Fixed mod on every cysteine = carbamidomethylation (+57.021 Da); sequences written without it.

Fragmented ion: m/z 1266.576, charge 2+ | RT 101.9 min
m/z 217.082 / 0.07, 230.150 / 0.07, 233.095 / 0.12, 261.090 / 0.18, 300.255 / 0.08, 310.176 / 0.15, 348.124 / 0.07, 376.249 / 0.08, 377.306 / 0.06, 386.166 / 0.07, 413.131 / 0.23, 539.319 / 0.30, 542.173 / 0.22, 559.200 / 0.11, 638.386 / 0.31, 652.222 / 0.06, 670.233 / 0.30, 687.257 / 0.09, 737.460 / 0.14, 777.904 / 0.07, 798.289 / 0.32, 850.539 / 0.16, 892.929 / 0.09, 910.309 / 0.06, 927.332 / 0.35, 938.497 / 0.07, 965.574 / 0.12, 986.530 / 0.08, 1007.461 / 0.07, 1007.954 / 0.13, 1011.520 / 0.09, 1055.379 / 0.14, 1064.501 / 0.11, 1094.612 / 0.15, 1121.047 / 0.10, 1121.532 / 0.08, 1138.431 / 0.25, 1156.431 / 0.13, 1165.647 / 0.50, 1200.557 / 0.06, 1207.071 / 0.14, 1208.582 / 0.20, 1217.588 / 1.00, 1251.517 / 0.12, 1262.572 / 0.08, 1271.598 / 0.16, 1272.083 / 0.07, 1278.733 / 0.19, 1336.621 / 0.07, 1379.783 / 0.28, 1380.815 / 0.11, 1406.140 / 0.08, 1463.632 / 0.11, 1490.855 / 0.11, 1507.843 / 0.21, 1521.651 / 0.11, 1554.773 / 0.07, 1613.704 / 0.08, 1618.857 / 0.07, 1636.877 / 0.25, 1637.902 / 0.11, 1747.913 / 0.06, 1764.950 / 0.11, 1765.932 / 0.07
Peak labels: y2 +YK 310.176, y4 +TK 539.319, y5 +V 638.386, y6 +V 737.460, y7 +L 850.539, y8 +D 965.574, y9 +E 1094.612, y10 +A 1165.647, y11 +I 1278.733, y12 +T 1379.783, y13 +Q 1507.843, y14 +E 1636.877, y15 +Q 1764.950, y17^2 +EQ 1011.520, y14-H2O 1618.857, y15-NH3 1747.913, y16-NH3^2 938.497, b4-H3PO4 413.131, b5-H3PO4 542.173, b6-H3PO4 670.233, b7-H3PO4 798.289, b8-H3PO4 927.332, b9-H3PO4 1055.379, b10-H3PO4 1156.431, precursor-H3PO4^2 1217.588, int(TK) 230.150, int(EQQ) 386.166
Suggested sequence: [Acetyl]-S[Phospho]GEDEQQEQTIAEDLVVTKYK 0.99
Modifications: acetylation on the N-terminus and phosphorylation on S1
Intensity explained: 62%
Bond coverage: 14 of 20
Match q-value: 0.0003
Protein match: Proliferation-associated protein 2G4 (PA2G4, Q9UQ80)
Neutral mass: 2531.137 Da
Order taken from the database: S1-D4, E5-Q6, T18-K19, Y20-K21

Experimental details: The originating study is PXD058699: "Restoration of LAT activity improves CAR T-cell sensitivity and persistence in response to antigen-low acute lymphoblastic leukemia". Sample origin: Homo sapiens. Peptides were produced with trypsin as the protease. Spectra were acquired by HCD fragmentation; the instrument was Q Exactive HF-X.